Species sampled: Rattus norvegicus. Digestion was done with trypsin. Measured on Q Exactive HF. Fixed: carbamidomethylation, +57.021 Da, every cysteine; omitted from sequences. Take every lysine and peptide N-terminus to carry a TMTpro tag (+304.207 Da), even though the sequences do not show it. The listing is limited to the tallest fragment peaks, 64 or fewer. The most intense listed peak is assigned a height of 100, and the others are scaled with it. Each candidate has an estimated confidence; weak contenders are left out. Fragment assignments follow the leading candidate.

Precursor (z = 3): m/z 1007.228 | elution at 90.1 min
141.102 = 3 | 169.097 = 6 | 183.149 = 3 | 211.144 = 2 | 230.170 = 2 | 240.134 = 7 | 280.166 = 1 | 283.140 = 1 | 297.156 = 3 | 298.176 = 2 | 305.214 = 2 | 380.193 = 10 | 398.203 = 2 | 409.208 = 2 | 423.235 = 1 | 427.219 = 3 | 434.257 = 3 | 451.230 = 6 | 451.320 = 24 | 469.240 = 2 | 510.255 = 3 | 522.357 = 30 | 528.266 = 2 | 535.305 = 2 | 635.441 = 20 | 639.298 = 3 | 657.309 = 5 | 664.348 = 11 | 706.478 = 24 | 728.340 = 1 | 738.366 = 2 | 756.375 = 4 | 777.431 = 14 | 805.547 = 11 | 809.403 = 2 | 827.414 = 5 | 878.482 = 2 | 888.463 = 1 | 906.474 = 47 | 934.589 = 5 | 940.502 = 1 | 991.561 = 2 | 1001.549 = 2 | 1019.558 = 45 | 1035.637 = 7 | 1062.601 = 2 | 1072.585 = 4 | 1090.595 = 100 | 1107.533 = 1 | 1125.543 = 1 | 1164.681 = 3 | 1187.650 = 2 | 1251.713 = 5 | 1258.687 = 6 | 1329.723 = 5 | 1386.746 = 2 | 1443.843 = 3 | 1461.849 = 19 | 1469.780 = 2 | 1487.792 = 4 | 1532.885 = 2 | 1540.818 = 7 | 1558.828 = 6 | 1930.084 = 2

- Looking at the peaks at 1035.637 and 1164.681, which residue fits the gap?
  The observed gap, 129.044, agrees with the residue mass of glutamate (E), 129.043.

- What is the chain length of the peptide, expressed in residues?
  It contains 24 residues.

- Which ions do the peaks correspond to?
  451.320 y1 +K, 522.357 y2 +A, 635.441 y3 +L, 706.478 y4 +A, 805.547 y5 +V, 934.589 y6 +E, 1035.637 y7 +T, 1164.681 y8 +E, 1251.713 y9 +S, 1461.849 y11 +PL, 1532.885 y12 +A, 1930.084 y17, 434.257 b1 +E, 535.305 b2 +T, 664.348 b3 +E, 777.431 b4 +L, 906.474 b5 +E, 1019.558 b6 +L, 1090.595 b7 +A, 1187.650 b8 +P, 1258.687 b9 +A, 1329.723 b10 +A, 1386.746 b11 +G, 1487.792 b12 +T, 1558.828 b13 +A, 1443.843 y11-H2O, 888.463 b5-H2O, 1072.585 b7-H2O, 1469.780 b12-H2O, 1540.818 b13-H2O, 878.482 a5, 991.561 a6, 1062.601 a7, 1001.549 prec-NH3(3+), 141.102 int. AP-CO, 169.097 int. AP, 183.149 int. PL-CO, 211.144 int. PL, 240.134 int. APA, 280.166 int. PLS-H2O, 297.156 int. PAAG, 298.176 int. PLS, 398.203 int. PAAGT, 427.219 int. PLSE, 469.240 int. PAAGTA, 528.266 int. PLSET, 657.309 int. PLSETE, 305.214 intact tag

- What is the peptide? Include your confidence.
  1. ETELELAPAAGTAPLSETEVALAK	99%

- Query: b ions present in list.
  b1, b2, b3, b4, b5, b6, b7, b8, b9, b10, b11, b12 and b13.

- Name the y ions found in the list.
  y1, y2, y3, y4, y5, y6, y7, y8, y9, y11, y12 and y17.

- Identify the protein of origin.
  Microtubule-associated protein 4 (Map4, Q5M7W5), residues 376 to 399.

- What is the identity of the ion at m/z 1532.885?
  At m/z 1532.885 the ion is y12, which denotes the last 12 residues (APLSETEVALAK), charge 1+.